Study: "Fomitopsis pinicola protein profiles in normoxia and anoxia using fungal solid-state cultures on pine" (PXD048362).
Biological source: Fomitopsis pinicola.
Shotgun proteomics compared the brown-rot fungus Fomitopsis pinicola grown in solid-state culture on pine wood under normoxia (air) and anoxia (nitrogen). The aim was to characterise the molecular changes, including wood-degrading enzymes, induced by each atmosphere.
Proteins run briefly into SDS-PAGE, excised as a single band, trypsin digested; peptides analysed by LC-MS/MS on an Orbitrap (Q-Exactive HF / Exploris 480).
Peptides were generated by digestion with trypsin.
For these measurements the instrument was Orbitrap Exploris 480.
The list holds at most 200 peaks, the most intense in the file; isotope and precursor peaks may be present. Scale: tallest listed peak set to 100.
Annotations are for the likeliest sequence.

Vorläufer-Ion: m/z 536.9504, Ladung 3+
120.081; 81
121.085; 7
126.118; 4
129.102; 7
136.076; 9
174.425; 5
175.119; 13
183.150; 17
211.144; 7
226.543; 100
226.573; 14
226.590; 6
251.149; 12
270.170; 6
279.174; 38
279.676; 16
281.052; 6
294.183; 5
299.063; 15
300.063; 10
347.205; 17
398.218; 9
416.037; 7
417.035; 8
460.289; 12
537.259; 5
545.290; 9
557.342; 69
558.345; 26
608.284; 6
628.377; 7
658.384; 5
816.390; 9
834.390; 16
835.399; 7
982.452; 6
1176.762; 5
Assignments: 175.119 -> y(1) +R, 347.205 -> y(3) +TA, 460.289 -> y(4) +L, 557.342 -> y(5) +P, 279.174 -> y(5)^2, 628.377 -> y(6) +A, 251.149 -> b(2) +LH, 398.218 -> b(3) +F, 545.290 -> b(4) +F, 834.390 -> b(7) +MTG, 270.170 -> y(5)-H2O^2, 816.390 -> b(7)-H2O, 183.150 -> internal-PL-CO, 211.144 -> internal-PL, 120.081 -> imm(F), 121.085 -> imm(F) isotope, 279.676 -> y(5)^2 isotope, 558.345 -> y(5) isotope, 835.399 -> b(7) isotope
Proposed sequence: LHFFMTGFAPLTAR
Assignment confidence: 99%
Runners-up: none
PTMs: none; Molecular formula: C77H113N19O17S; Monoisotopic mass: 1607.8283 Da; Intensity explained: 63%; Bond coverage: 9 of 13; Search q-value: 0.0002; Precursor neutral mass: 1607.829 Da; Stretches of unproven order: L1-H2, M5-G7, T12-A13